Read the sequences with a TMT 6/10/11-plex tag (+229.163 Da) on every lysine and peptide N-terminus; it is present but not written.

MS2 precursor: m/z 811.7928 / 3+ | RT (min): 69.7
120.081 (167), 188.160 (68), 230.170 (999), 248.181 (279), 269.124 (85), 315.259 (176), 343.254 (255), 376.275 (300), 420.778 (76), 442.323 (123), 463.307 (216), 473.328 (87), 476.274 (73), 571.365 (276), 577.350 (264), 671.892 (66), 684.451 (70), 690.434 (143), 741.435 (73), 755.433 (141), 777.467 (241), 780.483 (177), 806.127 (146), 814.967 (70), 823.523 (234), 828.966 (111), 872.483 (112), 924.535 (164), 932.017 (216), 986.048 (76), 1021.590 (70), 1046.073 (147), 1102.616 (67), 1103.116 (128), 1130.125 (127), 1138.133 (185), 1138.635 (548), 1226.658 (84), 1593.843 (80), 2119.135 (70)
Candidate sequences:
- IVELRPGNVSSQFSLNSK, probability 0.99
Mods: only the fixed ones; Bonds covered: 12 of 17; Protein: Myosin light chain kinase 2, skeletal/cardiac muscle (MYLK2, A0A3Q2HGJ6); Protein's organism: Equus caballus
Marked peaks:
120.081  immonium F
230.170  intact tag
269.124  int(PGN)
315.259  a1
343.254  b1
376.275  y1
420.778  b5++
442.323  b2
463.307  y2
571.365  b3
577.350  y3
684.451  b4
690.434  y4
755.433  b12++
777.467  y5
806.127  parent-NH3+++
823.523  b5-NH3
828.966  b13++
872.483  b14++
924.535  y6
932.017  y15++
986.048  b16++
1046.073  y17++
1226.658  y9
1593.843  y13

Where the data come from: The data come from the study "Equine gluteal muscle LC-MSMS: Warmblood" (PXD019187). The sample material stems from Equus caballus. Conditions of this sample: strain: Warmblood; material: gluteus medius muscle; mixed groups: myofibrillar myopathy and control horses in one TMT10 set; extract: RIPA buffer protein extract, tryptic peptides. Protein digestion was performed with trypsin. The spectra were recorded on Q Exactive HF.